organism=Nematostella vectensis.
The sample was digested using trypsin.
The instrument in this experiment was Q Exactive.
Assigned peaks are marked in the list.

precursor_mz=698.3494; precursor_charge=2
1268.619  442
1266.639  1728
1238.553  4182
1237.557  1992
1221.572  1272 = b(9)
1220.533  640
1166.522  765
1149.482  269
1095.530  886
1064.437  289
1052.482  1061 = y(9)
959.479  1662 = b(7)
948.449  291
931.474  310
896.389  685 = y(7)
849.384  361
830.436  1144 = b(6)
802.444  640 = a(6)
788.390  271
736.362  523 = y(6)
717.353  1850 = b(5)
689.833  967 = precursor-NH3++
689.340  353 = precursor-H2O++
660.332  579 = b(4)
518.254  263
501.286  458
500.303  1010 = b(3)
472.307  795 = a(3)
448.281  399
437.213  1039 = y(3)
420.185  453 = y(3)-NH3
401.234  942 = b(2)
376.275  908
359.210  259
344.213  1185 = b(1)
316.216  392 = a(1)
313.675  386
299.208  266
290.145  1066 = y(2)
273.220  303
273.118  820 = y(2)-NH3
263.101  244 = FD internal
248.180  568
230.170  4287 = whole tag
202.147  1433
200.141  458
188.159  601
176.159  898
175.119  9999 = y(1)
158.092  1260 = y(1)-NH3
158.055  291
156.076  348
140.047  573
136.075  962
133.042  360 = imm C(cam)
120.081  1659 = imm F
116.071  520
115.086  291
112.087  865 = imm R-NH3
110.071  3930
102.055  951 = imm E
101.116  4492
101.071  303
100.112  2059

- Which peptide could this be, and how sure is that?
  (tmt)-NGVC(cam)GLEFDR, 99%

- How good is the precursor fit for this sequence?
  The error is +1.9 ppm, given a calculated m/z of 698.3480.

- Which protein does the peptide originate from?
  Dynein axonemal assembly factor 10 (NEMVEDRAFT_v1g195059, A7SZU3), residues 208 to 217.

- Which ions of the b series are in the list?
  b1, b2, b3, b4, b5, b6, b7 and b9.

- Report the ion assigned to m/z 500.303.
  m/z 500.303: b(3), the first 3 residues (NGV), charge 1+.